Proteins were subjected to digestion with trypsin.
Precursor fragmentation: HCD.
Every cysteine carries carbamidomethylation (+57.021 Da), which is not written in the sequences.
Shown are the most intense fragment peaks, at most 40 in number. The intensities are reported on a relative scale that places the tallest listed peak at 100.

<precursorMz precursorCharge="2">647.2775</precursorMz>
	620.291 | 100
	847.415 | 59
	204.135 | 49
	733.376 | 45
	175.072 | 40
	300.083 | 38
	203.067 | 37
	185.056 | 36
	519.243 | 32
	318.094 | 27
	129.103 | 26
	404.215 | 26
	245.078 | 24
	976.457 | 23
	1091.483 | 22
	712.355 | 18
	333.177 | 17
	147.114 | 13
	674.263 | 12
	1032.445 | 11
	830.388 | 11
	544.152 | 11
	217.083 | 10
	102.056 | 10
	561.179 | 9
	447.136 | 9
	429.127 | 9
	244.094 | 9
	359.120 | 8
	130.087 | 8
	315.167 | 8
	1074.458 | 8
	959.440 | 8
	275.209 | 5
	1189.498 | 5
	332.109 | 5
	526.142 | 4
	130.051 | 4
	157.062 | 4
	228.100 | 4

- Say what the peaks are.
  y1 +K: 147.114
y2 +G: 204.135
y3 +E: 333.177
y4 +A: 404.215
y5 +D: 519.243
y6 +T: 620.291
y7 +L: 733.376
y8 +N: 847.415
y9 +E: 976.457
y10 +D: 1091.483
b2 +DS: 203.067
b3 +D: 318.094
b4 +E: 447.136
b5 +N: 561.179
b6 +L: 674.263
y1-H2O: 129.103
y1-NH3: 130.087
y3-H2O: 315.167
y8-NH3: 830.388
y9-NH3: 959.440
y10-NH3: 1074.458
b2-H2O: 185.056
b3-H2O: 300.083
b4-H2O: 429.127
b5-NH3: 544.152
a2: 175.072
internal-TD: 217.083
internal-EN: 244.094
internal-DE: 245.078
internal-SDE: 332.109
internal-DEN: 359.120
Imm-E: 102.056

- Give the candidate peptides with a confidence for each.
  DSDENLTDAEGK 99%

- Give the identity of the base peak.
  Ion: y6. m/z: 620.291. Corresponds to the last 6 residues (TDAEGK), charge 1+.

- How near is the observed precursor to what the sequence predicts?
  The computed m/z is 647.2757; the error is therefore +2.8 ppm.

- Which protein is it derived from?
  Cell division cycle-associated protein 2 (CDCA2, Q69YH5), residues 209 to 220.